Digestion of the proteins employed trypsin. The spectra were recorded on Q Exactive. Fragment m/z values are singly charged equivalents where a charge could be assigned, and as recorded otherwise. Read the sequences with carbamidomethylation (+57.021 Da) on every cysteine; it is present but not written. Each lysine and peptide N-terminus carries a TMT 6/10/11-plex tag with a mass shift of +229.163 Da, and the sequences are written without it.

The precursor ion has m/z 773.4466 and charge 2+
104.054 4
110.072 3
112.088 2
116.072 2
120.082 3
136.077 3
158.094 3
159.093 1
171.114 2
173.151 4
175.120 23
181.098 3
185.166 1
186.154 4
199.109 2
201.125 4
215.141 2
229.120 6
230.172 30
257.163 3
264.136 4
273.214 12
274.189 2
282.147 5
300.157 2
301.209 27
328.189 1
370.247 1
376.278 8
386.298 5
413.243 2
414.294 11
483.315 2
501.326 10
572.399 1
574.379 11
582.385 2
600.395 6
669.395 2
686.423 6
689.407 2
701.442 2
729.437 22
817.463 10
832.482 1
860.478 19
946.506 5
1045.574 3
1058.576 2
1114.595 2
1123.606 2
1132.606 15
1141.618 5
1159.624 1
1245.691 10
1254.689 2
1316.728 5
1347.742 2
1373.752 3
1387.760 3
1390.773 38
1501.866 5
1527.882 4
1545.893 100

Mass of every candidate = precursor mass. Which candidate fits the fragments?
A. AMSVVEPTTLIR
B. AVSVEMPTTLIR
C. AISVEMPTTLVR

C

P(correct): 0.99
Identified fragments:
104.05  Imm-M
112.09  Imm-R-NH3
158.09  y1-NH3+
171.11  PT-CO internal
175.12  y1+
181.10  PT-H2O internal
199.11  PT internal
201.13  IS internal
215.14  TL internal
229.12  VE internal
230.17  cleaved tag
257.16  y2-NH3+
273.21  a1+
274.19  y2+
282.15  PTT-H2O internal
300.16  PTT internal
301.21  b1+
370.25  y3-NH3+
386.30  a2+
413.24  PTTL internal
414.29  b2+
483.32  b3-H2O+
501.33  b3+
572.40  a4+
582.39  b4-H2O+
600.40  b4+
669.40  y6-NH3+
686.42  y6+
701.44  a5+
729.44  b5+
817.46  y7+
832.48  a6+
860.48  b6+
946.51  y8+
1045.57  y9+
1058.58  b8+
1114.60  y10-H2O+
1132.61  y10+
1141.62  b9-H2O+
1159.62  b9+
1245.69  y11+
1545.89  p+